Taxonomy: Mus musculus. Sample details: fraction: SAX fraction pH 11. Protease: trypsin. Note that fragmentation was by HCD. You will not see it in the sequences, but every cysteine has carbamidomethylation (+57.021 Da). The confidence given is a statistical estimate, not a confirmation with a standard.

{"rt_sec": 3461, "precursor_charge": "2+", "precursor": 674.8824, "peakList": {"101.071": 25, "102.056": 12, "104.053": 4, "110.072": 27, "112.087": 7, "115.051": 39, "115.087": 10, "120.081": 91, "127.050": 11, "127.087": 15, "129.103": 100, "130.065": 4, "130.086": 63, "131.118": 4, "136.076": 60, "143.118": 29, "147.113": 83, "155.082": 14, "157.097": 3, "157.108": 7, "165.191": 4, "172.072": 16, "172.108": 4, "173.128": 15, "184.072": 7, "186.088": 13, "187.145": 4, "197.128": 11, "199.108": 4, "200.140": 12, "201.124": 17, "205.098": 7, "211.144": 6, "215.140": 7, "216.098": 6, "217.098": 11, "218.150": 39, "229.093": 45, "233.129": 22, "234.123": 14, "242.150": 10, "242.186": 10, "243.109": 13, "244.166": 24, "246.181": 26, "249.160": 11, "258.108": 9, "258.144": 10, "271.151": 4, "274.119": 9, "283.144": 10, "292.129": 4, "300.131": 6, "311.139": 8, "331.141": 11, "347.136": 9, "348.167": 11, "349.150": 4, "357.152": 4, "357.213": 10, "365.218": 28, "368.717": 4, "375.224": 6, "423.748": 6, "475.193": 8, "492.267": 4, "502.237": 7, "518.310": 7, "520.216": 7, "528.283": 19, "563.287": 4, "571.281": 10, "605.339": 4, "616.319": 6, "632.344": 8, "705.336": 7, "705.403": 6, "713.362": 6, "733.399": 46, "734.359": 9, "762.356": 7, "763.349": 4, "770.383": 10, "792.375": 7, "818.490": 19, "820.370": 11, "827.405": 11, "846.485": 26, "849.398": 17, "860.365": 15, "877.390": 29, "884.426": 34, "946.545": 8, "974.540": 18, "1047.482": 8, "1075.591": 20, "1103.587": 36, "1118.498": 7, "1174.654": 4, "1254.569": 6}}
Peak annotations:
| m/z | ion |
|---|---|
| 129.103 | y(1)-H2O |
| 120.081 | Imm-F |
| 147.113 | y(1) |
| 130.086 | y(1)-NH3 |
| 733.399 | b(6) |
| 1103.587 | b(9) |
| 846.485 | b(7) |
| 246.181 | y(2) |
| 101.071 | Imm-Q |
| 1075.591 | a(9) |
| 818.490 | a(7) |
| 974.540 | b(8) |
| 102.056 | Imm-E |
| 357.213 | y(3)-H2O |
| 946.545 | a(8) |
| 518.310 | b(4) |
| 112.087 | Imm-R-NH3 |
| 705.403 | a(6) |
| 423.748 | b(7)^2+ |
| 375.224 | y(3) |
| 605.339 | b(5) |
| 1174.654 | y(10)-H2O |
Peptide matches: {"RFLTSQLQEVK": "firm"}
Modified residues: none
Chemical formula: C60H101N17O18
Calculated mass: 1347.7510 Da
Share of listed intensity explained: 40%
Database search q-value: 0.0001
From protein: Golgin subfamily A member 1 (Golga1, Q9CW79)
Taxon: Mus musculus
Precursor neutral mass: 1347.750 Da
Residues whose order the peaks leave open: R1-T4